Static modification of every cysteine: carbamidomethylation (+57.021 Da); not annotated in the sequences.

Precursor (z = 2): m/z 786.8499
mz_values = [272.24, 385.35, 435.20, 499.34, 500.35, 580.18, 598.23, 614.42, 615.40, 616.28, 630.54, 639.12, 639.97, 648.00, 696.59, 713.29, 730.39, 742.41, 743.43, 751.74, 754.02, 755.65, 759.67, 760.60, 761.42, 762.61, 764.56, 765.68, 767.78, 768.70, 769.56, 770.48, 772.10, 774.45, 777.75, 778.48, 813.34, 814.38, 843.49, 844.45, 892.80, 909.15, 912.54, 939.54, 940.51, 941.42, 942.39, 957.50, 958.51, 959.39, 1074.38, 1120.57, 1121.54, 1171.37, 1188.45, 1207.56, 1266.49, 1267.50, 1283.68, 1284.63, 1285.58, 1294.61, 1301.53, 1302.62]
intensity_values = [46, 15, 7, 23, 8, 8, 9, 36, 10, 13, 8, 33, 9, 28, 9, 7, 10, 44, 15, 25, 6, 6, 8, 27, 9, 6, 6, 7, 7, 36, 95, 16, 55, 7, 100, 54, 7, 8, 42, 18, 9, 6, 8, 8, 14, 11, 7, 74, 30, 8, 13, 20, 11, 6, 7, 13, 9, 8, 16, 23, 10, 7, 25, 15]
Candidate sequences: {"YDSSYNTQDNLPR": "99%"}
Mods: none | Molecular formula: C66H97N19O26 | Calculated mass: 1571.6852 Da | Error: +0.0 ppm | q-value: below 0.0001 | Measured neutral mass: 1571.685 Da | Residues the ladder does not order: Y1-D2, P12-R13
Annotation:
272.24	y2+
385.35	y3+
499.34	y4+
614.42	y5+
742.41	y6+
843.49	y7+
957.50	y8+
1120.57	y9+
1207.56	y10+
1294.61	y11+
648.00	y11++
616.28	b5+
730.39	b6+
1074.38	b9+
1188.45	b10+
1301.53	b11+
939.54	y8-H2O+
940.51	y8-NH3+
435.20	b4-H2O+
598.23	b5-H2O+
713.29	b6-NH3+
813.34	b7-H2O+
814.38	b7-NH3+
1171.37	b10-NH3+
1284.63	b11-NH3+
777.75	p-H2O++
500.35	y4+ isotope
615.40	y5+ isotope
743.43	y6+ isotope
844.45	y7+ isotope
958.51	y8+ isotope
1121.54	y9+ isotope
1285.58	b11-NH3+ isotope
1302.62	b11+ isotope

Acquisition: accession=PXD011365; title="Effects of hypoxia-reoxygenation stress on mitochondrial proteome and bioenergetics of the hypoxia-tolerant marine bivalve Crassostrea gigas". The sample originates from Magallana gigas. Digestion: trypsin. The fragment scans are low resolution (about ±0.5 m/z).